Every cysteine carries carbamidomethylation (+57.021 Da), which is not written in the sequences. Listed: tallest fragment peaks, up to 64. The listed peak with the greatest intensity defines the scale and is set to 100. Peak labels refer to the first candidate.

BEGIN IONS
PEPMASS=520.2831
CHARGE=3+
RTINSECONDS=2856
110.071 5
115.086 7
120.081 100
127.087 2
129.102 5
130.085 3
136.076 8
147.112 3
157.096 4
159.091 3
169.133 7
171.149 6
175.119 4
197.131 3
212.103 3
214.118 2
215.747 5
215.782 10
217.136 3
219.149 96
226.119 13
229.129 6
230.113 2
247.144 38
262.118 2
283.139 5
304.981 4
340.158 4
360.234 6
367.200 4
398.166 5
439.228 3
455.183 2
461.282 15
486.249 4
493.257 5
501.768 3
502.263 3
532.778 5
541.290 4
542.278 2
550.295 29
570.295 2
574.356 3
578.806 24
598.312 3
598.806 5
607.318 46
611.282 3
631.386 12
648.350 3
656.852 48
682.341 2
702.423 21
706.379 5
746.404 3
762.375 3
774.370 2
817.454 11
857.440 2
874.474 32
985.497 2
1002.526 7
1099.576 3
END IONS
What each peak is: imm F (120.08), y1-H2O (129.10), y1-NH3 (130.09), y1 (147.11), internal VG (157.10), internal GGP (212.10), internal VGG (214.12), a2 (219.15), internal PQ (226.12), b2 (247.14), internal GPQ (283.14), internal GGPQ (340.16), y3 (360.23), internal PQGD (398.17), y4 (461.28), y10-NH3++ (493.26), y10++ (501.77), y11-H2O++ (541.29), y11++ (550.30), y12-NH3++ (570.30), y12++ (578.81), y13-H2O++ (598.31), y13-NH3++ (598.81), y13++ (607.32), y6 (631.39), y14++ (656.85), y7 (702.42), y15++ (706.38), y8 (817.45), y9-NH3 (857.44), y9 (874.47), y10-NH3 (985.50), y10 (1002.53), y11 (1099.58)
Proposed sequence: FVVGGPQGDAGLTGRK - very strong, 99%
Elemental formula: C68H111N21O21
Precursor error: +0.7 ppm
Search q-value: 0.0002
Precursor neutral mass: 1557.827 Da

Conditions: Peptides were produced with trypsin as the protease. Fragmentation was carried out by HCD, with Q Exactive HF-X as the instrument.